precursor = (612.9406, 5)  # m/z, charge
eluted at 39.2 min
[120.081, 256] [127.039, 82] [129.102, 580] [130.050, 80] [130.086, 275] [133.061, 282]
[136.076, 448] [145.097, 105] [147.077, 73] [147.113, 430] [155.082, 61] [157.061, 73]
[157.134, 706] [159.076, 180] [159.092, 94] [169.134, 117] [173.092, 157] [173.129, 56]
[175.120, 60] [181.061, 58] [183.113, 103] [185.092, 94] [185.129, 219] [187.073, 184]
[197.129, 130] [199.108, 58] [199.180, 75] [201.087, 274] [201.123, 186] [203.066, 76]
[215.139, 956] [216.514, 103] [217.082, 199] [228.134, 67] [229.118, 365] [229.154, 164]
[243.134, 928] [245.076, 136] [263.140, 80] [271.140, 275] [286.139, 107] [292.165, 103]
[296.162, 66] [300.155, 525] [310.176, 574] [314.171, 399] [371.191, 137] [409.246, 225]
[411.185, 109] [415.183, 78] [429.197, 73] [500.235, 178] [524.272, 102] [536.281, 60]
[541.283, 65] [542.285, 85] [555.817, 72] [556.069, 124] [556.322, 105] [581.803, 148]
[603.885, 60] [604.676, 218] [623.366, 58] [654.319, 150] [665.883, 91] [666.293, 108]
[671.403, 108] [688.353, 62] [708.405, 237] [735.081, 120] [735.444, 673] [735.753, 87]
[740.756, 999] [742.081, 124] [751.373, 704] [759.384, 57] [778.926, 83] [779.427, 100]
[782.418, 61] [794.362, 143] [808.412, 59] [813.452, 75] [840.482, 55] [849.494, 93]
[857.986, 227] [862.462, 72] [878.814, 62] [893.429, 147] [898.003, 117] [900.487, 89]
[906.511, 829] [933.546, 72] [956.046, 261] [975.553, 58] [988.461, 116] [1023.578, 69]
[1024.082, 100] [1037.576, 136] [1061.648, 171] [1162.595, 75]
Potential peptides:
1. LEAIDAIDPPSRPTDKPLRLPLQDVYK, probability 99%
Mods: none
Elemental formula: C138H226N36O42
Theoretical neutral mass: 3059.6655 Da
Matched intensity: 44%
Bond coverage: 14 of 26
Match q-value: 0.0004
Termini: one end was not made by the enzyme
Residues the ladder does not order: L1-E2, A6-D8, P10-D15, P17-R19, P21-Q23
Peaks accounted for:
- y1-H2O, 129.102
- y1-NH3, 130.086
- immonium Y, 136.076
- y2-NH3 2+, 147.077
- y1, 147.113
- a2, 215.139
- b2, 243.134
- y2-H2O, 292.165
- b3-H2O, 296.162
- int AID, 300.155
- y2, 310.176
- b3, 314.171
- int AIDA, 371.191
- y3, 409.246
- int DAID, 415.183
- int EAID, 429.197
- y4, 524.272
- b5, 542.285
- int PSRPTD, 654.319
- y11 2+, 671.403
- y18 3+, 708.405
- y12 2+, 735.444
- y19 3+, 740.756
- y7, 862.462
- y23 3+, 878.814
- y8, 975.553

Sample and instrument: The sample: organism: Alternaria alternata; material: resting conidia. Enzyme used for proteolysis: trypsin. Run on Q Exactive.